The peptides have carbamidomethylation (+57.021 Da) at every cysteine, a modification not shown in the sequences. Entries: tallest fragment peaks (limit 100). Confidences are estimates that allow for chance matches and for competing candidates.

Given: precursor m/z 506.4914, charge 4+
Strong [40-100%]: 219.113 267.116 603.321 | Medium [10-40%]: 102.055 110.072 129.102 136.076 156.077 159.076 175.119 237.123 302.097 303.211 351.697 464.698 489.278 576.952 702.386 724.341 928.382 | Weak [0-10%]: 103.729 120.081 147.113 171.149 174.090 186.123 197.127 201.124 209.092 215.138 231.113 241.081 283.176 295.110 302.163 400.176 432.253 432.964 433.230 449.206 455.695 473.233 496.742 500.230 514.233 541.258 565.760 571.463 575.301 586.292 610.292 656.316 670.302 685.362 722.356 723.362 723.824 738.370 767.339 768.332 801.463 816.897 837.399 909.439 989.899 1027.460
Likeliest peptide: YMPGKEEEEEVVNGEKR
Probability correct: 0.99
Other possibilities: none found
PTMs: none; Elemental formula: C85H135N23O32S; Error: +0.0 ppm; Measured neutral mass: 2021.936 Da; Residues whose order the peaks leave open: Y1-M2, P3-E10
Identified fragments:
| m/z | ion |
|---|---|
| 175.12 | y1 |
| 303.21 | y2 |
| 432.25 | y3 |
| 489.28 | y4 |
| 603.32 | y5 |
| 302.16 | y5(2+) |
| 702.39 | y6 |
| 351.70 | y6(2+) |
| 801.46 | y7 |
| 576.95 | y15(3+) |
| 432.96 | y15(4+) |
| 295.11 | b2 |
| 586.29 | y5-NH3 |
| 685.36 | y6-NH3 |
| 267.12 | a2 |
| 186.12 | internal GK |
| 283.18 | internal PGK |
| 541.26 | internal PGKEE |
| 670.30 | internal PGKEEE |
| 102.06 | E immonium |
| 136.08 | Y immonium |

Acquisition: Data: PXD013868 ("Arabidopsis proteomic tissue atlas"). Taxonomy: Arabidopsis thaliana. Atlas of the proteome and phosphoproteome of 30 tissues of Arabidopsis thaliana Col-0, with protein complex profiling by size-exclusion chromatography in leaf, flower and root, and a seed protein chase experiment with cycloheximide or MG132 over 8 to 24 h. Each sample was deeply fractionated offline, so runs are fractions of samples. The sample: strain: Columbia-0; genotype: wild type. Digestion protease: trypsin. Recorded with HCD fragmentation (instrument: Q Exactive HF).